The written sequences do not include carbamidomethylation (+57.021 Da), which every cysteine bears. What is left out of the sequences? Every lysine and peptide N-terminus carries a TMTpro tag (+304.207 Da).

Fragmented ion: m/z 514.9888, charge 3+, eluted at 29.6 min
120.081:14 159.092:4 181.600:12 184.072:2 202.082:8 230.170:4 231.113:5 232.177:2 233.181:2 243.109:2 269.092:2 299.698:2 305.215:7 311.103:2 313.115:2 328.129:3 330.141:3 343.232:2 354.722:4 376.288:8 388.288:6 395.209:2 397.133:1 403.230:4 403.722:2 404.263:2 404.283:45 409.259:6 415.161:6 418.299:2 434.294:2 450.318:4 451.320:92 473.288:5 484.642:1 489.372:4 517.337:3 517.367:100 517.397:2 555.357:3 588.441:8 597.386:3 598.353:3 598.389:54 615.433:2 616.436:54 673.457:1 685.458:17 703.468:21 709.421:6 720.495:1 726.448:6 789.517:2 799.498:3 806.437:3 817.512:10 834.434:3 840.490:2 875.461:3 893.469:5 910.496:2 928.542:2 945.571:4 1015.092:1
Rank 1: VLVSNQFK, 0.99
Molecular formula: C59[13C]14H121N13[15N]4O18; Error: +1.2 ppm; Explained intensity: 81%; Bonds covered: 7 of 7; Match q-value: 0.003; Neutral mass: 1541.945 Da; Specificity: one end was not made by the enzyme
Fragment assignments: 120.081 = Imm-F, 184.072 = internal SN-H2O, 202.082 = internal SN, 243.109 = internal NQ, 299.698 = y2++, 305.215 = cleaved tag, 330.141 = internal SNQ, 376.288 = a1, 404.283 = b1, 434.294 = y1-NH3, 451.320 = y1, 489.372 = a2, 517.367 = b2, 588.441 = a3, 598.389 = y2, 616.436 = b3, 685.458 = b4-H2O, 703.468 = b4, 709.421 = y3-NH3, 726.448 = y3, 789.517 = a5, 799.498 = b5-H2O, 817.512 = b5, 840.490 = y4, 910.496 = y5-NH3, 928.542 = b6-NH3, 945.571 = b6

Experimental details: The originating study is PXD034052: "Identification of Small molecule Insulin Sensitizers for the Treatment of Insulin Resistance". Origin (species): Mus musculus. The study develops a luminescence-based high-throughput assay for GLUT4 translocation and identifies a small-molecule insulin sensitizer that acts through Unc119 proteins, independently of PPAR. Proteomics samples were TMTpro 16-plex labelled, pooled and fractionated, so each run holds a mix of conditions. Recorded for this sample: multiplex: pooled TMTpro-16plex channels of mixed experimental conditions. Proteins were digested with trypsin. Note that the data were acquired on Orbitrap Eclipse with HCD fragmentation.